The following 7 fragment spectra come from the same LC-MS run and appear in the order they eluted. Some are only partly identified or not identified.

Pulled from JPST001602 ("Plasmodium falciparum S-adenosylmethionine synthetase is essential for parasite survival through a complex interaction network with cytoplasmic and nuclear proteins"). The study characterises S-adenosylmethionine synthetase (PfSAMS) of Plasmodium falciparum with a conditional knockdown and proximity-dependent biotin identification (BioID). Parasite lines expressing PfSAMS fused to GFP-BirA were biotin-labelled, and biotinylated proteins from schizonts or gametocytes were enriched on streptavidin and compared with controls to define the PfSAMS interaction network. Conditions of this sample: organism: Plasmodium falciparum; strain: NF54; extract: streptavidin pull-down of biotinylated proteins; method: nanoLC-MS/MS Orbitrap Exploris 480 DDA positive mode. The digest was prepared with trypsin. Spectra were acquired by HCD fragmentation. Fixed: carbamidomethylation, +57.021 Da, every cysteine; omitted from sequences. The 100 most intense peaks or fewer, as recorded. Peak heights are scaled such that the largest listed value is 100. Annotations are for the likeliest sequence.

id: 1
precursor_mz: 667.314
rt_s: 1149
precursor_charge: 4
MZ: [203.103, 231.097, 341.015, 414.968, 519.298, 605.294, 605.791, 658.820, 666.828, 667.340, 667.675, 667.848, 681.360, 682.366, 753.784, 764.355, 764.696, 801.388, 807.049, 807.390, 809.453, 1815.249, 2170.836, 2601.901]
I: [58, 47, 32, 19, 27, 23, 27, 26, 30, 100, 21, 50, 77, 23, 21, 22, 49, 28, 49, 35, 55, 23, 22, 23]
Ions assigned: 203.103: a2 | 231.097: b2 | 681.360: y5 | 682.366: y5+i | 809.453: y6
Ranking:
* TEQQANDQQKNDDDNIKYEITR - 60%
Neutral mass: 2665.227 Da

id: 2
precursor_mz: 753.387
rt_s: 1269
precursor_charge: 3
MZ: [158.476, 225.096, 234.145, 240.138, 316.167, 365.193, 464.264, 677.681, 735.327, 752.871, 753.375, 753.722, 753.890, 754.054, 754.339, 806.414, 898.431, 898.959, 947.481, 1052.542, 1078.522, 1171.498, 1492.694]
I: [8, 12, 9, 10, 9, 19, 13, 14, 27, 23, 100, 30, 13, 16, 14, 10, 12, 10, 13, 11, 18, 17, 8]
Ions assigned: 234.145: y2 | 365.193: b4 | 464.264: b5 | 677.681: y18^3 | 806.414: b9-18 | 947.481: y17^2 | 1052.542: b11 | 1078.522: y9
Ranking:
* AGVHVTTASVEKSEQVCLQSK - 90%
Neutral mass: 2257.139 Da

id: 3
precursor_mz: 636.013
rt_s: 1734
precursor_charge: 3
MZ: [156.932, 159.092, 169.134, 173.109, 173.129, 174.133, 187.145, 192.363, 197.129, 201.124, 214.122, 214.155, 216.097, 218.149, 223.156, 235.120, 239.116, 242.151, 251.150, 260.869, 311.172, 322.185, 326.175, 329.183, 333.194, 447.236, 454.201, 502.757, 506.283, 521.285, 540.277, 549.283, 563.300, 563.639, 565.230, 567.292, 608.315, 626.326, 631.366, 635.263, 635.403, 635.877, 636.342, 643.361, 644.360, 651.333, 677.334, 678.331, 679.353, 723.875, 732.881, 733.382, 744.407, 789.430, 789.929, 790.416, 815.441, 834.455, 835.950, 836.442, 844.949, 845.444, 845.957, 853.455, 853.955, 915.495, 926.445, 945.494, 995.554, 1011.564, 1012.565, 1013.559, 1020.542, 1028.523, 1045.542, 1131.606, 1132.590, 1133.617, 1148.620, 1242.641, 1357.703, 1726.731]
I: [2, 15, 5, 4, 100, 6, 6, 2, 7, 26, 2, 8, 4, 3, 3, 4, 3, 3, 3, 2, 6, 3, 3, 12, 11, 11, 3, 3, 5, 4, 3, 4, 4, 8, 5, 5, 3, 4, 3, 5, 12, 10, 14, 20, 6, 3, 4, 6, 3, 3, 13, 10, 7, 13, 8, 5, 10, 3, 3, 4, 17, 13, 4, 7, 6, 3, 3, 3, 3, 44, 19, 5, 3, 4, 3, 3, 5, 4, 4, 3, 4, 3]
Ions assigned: 159.092: W immonium | 169.134: int PV-28 | 173.129: a2 | 174.133: a2+i | 197.129: int PV | 201.124: b2 | 214.155: int LQ-28 | 216.097: int TN | 235.120: int HP | 239.116: int TH | 242.151: int LQ | 311.172: b3-18 | 322.185: y5^2 | 329.183: b3 | 333.194: y2 | 447.236: y3 | 506.283: y9^2 | 626.326: y5-17 | 643.361: y5 | 644.360: y5+i | 723.875: y13-18^2 | 732.881: y13^2 | 733.382: y13^2+i | 744.407: y6 | 789.430: y14^2 | 789.929: y14^2+i | 815.441: y7 | 844.949: y15-17^2 | 845.444: y15-17^2+i | 853.455: y15^2 | 853.955: y15^2+i | 1011.564: y9 | 1012.565: y9+i | 1131.606: y10-17 | 1148.620: y10
Ranking:
* SLQLTNTHPVATPVNWK - 99%
Neutral mass: 1905.017 Da

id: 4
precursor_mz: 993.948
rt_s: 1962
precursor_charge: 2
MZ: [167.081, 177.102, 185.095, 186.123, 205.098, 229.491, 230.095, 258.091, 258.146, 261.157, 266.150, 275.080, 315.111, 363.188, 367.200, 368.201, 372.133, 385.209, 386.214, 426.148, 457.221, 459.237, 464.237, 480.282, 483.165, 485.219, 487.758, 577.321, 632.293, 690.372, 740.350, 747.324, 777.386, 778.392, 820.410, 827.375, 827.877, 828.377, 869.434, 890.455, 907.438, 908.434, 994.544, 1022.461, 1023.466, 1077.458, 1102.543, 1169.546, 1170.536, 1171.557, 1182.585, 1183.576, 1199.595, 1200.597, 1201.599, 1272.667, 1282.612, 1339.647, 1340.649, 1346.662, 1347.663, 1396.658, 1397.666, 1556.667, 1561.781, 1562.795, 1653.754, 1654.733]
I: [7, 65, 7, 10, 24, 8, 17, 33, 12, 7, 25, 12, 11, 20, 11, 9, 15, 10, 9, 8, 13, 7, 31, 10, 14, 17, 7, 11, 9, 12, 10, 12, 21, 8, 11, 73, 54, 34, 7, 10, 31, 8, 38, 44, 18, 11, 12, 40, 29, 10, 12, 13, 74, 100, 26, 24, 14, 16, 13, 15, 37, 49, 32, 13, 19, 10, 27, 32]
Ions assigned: 177.102: a2 | 205.098: b2 | 230.095: int PC-28 | 258.091: int PC | 258.146: y2-18 | 275.080: int CGG | 315.111: int PCG | 363.188: y3 | 372.133: int PCGG | 464.237: y4 | 485.219: int PCGGL | 577.321: y5 | 820.410: y7 | 827.375: y15^2 | 827.877: y15^2+i | 828.377: y15^2+2i | 907.438: y8 | 908.434: y8+i | 1022.461: y9 | 1023.466: y9+i | 1169.546: y10 | 1282.612: y11 | 1339.647: y12 | 1340.649: y12+i | 1396.658: y13 | 1397.666: y13+i | 1556.667: y14 | 1653.754: y15
Ranking:
* GFEPCGGLFDSNELTSEK - 99%
Neutral mass: 1985.881 Da

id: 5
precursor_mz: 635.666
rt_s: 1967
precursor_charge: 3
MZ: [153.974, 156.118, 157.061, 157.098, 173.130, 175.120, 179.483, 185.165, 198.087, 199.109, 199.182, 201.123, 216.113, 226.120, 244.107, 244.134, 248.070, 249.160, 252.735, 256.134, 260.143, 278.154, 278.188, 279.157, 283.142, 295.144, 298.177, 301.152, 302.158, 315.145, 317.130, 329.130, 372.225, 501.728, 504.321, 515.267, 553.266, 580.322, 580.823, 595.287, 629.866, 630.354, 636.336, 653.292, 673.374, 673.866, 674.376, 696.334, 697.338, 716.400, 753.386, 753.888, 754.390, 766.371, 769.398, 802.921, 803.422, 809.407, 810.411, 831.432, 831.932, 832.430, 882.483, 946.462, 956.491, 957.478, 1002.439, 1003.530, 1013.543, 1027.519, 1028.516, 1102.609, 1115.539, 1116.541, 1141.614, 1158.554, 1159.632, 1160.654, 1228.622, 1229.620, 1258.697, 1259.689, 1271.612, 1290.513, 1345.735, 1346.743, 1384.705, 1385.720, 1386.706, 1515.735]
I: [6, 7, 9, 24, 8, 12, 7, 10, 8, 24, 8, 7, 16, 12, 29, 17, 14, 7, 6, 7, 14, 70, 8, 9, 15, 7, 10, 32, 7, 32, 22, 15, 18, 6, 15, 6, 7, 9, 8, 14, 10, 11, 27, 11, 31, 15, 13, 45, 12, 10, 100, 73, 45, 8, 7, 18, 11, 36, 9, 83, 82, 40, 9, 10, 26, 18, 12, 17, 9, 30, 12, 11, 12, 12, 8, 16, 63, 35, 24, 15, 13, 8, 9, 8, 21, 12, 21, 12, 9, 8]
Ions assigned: 157.098: int GV | 226.120: b3-18 | 244.134: b3 | 248.070: int CS | 260.143: y2-18 | 278.154: y2 | 279.157: y2+i | 283.142: b4-18 | 301.152: b4 | 302.158: b4+i | 317.130: int GVC | 504.321: y4 | 580.322: y10^2 | 580.823: y10^2+i | 595.287: b12^2 | 629.866: y11^2 | 673.374: y12^2 | 716.400: y6 | 753.386: y13^2 | 753.888: y13^2+i | 754.390: y13^2+2i | 802.921: y14^2 | 803.422: y14^2+i | 831.432: y15^2 | 831.932: y15^2+i | 832.430: y15^2+2i | 1003.530: y8 | 1102.609: y9 | 1141.614: y10-18 | 1159.632: y10 | 1258.697: y11 | 1259.689: y11+i | 1345.735: y12 | 1346.743: y12+i
Ranking:
* SGVGVCSVGVMRPDLIMK - 99%
Neutral mass: 1903.976 Da

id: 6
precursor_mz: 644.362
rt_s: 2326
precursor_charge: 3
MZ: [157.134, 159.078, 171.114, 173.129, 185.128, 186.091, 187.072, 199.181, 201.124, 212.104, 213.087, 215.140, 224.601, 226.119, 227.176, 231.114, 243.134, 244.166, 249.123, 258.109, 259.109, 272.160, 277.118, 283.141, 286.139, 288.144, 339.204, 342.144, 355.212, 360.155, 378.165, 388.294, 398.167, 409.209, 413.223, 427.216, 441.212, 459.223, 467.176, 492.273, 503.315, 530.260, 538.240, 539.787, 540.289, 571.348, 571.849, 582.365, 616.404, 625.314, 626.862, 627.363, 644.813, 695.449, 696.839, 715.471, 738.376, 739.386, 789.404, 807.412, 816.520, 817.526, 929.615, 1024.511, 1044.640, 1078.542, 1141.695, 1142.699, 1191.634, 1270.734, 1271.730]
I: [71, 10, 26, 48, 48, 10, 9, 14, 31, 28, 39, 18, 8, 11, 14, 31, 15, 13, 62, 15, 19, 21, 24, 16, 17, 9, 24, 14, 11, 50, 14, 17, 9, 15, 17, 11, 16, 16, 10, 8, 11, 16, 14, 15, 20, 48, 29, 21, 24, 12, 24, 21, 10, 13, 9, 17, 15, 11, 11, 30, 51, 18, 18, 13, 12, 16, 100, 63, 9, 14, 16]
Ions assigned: 249.123: a2 | 259.109: b2-18 | 272.160: int TVA | 277.118: b2 | 360.155: b3-18 | 378.165: b3 | 388.294: y3 | 459.223: b4-18 | 503.315: y4 | 530.260: b5-18 | 571.348: y10^2 | 571.849: y10^2+i | 616.404: y5 | 626.862: y11-18^2 | 627.363: y11-18^2+i | 715.471: y6 | 816.520: y7 | 817.526: y7+i | 929.615: y8 | 1044.640: y9 | 1141.695: y10 | 1142.699: y10+i | 1270.734: y11 | 1271.730: y11+i
Ranking:
* EFTVAIEPDITVLDLKK - 99%
Neutral mass: 1930.064 Da

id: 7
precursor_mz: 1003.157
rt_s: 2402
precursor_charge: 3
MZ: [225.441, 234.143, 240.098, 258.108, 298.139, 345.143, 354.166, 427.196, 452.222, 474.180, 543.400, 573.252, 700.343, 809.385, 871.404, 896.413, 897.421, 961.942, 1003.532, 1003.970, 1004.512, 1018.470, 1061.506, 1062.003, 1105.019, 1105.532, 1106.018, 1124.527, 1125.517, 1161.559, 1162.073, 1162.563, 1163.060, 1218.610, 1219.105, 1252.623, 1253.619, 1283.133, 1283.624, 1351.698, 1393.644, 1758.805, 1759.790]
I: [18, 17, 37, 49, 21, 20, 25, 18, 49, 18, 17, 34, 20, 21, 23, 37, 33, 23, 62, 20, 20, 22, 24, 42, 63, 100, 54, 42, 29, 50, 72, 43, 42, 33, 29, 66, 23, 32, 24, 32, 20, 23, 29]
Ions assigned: 234.143: y2 | 240.098: int EQ-18 | 258.108: int EQ | 298.139: b3-18 | 345.143: int SEQ | 452.222: y4 | 573.252: b5 | 809.385: y8 | 871.404: y16-17^2 | 896.413: y9 | 897.421: y9+i | 1061.506: y19^2 | 1062.003: y19^2+i | 1105.019: y20^2 | 1124.527: y11 | 1161.559: y21^2 | 1252.623: y12 | 1253.619: y12+i | 1351.698: y13 | 1758.805: y16
Ranking:
* VSEQELLSSIYDYEVKDLSGSNVSMSK - 90%
Neutral mass: 3006.449 Da